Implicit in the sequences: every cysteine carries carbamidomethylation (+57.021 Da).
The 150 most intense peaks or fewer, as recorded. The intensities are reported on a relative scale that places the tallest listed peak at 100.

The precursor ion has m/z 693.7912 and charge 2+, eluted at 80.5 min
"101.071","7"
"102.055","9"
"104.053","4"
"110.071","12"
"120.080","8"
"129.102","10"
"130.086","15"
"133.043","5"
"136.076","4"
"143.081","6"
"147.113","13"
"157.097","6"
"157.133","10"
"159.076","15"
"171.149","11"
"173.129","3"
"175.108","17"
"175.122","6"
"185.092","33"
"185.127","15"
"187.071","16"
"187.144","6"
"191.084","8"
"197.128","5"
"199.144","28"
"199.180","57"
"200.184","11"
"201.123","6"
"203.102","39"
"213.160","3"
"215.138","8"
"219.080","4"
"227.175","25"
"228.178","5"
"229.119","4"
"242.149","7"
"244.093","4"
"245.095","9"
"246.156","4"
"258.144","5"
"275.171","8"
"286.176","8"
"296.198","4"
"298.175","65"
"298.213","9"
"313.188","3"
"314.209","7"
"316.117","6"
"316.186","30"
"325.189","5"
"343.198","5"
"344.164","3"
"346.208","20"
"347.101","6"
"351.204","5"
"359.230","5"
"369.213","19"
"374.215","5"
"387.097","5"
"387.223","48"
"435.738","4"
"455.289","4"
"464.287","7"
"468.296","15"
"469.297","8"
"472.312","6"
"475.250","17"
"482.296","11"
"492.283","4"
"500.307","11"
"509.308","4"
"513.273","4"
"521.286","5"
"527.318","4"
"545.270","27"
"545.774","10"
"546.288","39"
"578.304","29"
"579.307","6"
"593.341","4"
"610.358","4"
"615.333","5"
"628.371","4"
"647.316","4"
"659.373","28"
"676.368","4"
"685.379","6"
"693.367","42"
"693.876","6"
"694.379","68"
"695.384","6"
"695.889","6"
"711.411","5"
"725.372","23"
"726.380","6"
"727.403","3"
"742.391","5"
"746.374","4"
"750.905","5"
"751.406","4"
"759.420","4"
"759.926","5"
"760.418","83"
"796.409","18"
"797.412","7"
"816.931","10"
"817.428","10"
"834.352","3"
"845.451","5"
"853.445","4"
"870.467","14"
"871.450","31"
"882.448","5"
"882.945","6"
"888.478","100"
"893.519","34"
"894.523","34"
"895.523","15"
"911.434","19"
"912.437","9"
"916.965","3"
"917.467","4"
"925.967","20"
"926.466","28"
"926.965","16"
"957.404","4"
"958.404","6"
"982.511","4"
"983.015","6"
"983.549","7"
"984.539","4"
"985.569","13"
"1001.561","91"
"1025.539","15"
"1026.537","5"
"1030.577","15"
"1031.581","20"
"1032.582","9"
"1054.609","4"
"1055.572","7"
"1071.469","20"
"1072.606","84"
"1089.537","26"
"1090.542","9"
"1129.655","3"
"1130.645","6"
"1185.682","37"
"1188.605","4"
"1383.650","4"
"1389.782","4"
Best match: DAECDAFGFQAR
Confidence: fairly high, 90%
Runners-up: n/a
PTMs: only the fixed ones
Formula: C58H83N17O21S
Matched intensity: 11%
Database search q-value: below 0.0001
Measured neutral mass: 1385.568 Da
Order not shown by the fragments: D1-A2
Fragment assignments: 175.12 y1, 246.16 y2, 374.22 y3, 521.29 y4, 578.30 y5, 725.37 y6, 796.41 y7, 911.43 y8, 1071.47 y9, 187.07 b2, 316.12 b3, 159.08 a2, 101.07 imm Q, 102.06 imm E, 120.08 imm F, 133.04 imm C(cam), 579.31 y5 iso1, 726.38 y6 iso1, 797.41 y7 iso1, 912.44 y8 iso1
Another precursor seems to contribute: TTLALQTIAEAQK (2+), giving 147.11 y1, 203.10 b2, 275.17 y2, 316.19 b3, 346.21 y3, 387.22 b4, 475.25 y4, 500.31 b5, 546.29 y5, 659.37 y6, 760.42 y7, 888.48 y8, 1001.56 y9, 1072.61 y10, 1185.68 y11

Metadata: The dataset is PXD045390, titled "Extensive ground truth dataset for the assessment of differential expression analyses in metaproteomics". The proteins underwent trypsin digestion. Spectra from Orbitrap Exploris 480, fragmentation method HCD.